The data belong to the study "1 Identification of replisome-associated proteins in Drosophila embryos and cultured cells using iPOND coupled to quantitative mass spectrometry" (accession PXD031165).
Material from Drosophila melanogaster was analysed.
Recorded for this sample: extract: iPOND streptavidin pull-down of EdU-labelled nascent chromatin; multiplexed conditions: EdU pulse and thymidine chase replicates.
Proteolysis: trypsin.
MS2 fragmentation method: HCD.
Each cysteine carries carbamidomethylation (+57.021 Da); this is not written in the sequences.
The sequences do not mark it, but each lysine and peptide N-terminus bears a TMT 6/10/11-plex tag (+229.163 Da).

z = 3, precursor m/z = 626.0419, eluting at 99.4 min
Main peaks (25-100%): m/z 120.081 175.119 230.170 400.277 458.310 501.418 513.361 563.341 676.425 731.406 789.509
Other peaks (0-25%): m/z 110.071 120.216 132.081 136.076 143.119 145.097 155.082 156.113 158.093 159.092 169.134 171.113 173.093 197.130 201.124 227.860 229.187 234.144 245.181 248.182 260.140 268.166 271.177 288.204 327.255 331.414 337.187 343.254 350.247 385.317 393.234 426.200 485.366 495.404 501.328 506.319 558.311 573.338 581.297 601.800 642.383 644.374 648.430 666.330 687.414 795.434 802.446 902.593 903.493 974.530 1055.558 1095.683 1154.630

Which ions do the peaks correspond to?
y1 +R (175.119) | y2 +I (288.204) | y4 +GI (458.310) | y5 +D (573.338) | y6 +A (644.374) | y7 +S (731.406) | y8 +A (802.446) | y9 +T (903.493) | y10 +A (974.530) | b1 +Y (393.234) | b2 +L (506.319) | b3 +G (563.341) | b4 +L (676.425) | b5 +L (789.509) | b6 +L (902.593) | y1-NH3 (158.093) | y2-NH3 (271.177) | a4 (648.430) | int(LG-CO) (143.119) | int(AT-CO) (145.097) | int(AT-H2O) (155.082) | int(LG) (171.113) | int(AT) (173.093) | immonium Y (136.076) | tag ion (230.170)

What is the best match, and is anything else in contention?
1. YLGLLLATASADGIIR | confident, 99%

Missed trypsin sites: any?
Missed cleavages: none.

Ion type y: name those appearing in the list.
y1, y2, y4, y5, y6, y7, y8, y9 and y10.

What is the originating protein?
Nucleoporin seh1 (Nup44A, Q7K2X8), residues 126 to 141.